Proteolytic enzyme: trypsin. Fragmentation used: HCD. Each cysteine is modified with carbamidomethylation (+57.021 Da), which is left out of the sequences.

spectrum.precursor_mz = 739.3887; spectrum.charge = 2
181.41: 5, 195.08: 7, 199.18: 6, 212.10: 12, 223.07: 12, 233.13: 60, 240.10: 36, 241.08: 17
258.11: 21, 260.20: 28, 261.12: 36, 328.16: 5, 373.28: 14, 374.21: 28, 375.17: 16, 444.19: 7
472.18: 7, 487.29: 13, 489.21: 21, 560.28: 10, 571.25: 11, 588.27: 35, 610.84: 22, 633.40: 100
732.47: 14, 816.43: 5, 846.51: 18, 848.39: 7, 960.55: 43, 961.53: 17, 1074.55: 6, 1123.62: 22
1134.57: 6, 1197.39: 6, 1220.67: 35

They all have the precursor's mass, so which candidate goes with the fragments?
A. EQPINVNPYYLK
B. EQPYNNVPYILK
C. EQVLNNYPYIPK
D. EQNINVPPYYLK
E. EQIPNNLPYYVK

Answer: B
Tally of matched b and y ions: 5 for A, 10 for B, 3 for C, 4 for D and 3 for E.

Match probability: 99%
Identified fragments:
633.40: y(5)
233.13: int PY-CO
960.55: y(8)
240.10: b(2)-H2O
261.12: int PY
588.27: int PYNNV
1220.67: y(10)
374.21: int PYI
260.20: y(2)
610.84: y(10)++
1123.62: y(9)
258.11: b(2)
489.21: int PYNN
846.51: y(7)
241.08: b(2)-NH3
375.17: int PYN
732.47: y(6)
373.28: y(3)
487.29: int PYIL